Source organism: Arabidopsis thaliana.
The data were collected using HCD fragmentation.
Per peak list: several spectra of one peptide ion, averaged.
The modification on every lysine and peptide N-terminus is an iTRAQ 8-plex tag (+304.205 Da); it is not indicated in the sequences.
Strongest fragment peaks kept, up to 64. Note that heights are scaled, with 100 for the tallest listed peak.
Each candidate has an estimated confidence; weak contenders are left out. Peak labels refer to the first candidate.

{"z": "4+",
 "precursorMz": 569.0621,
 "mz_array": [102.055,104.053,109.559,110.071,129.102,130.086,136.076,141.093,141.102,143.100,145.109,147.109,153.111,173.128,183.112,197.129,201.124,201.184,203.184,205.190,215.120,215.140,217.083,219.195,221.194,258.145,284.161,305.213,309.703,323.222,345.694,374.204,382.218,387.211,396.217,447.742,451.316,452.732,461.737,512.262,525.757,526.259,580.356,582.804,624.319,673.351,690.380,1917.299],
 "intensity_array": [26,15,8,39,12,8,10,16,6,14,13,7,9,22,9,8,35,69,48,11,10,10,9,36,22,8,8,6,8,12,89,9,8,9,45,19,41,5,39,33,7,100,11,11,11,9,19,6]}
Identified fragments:
451.316: y1
580.356: y2
690.380: b3
345.694: b3^2
396.217: b4^2
461.737: b5^2
526.259: b6^2
582.804: b7^2
673.351: b3-17
387.211: b4-18^2
452.732: b5-18^2
624.319: b8-18^2
173.128: TV-28 internal
183.112: TV-18 internal
197.129: LT-18 internal
201.124: TV internal
215.140: LT internal
217.083: DT internal
102.055: imm E
104.053: imm M
305.213: whole tag
Matches:
- RNDTMELTVTDIEK: 0.99
PTMs: only the fixed ones; Molecular formula: C82[13C]14H165N25[15N]2O33S; Monoisotopic mass: 2272.2194 Da; Share of listed intensity explained: 54%; From protein: ATP synthase subunit delta, chloroplastic (ATPD, Q9SSS9); Residues: 65-78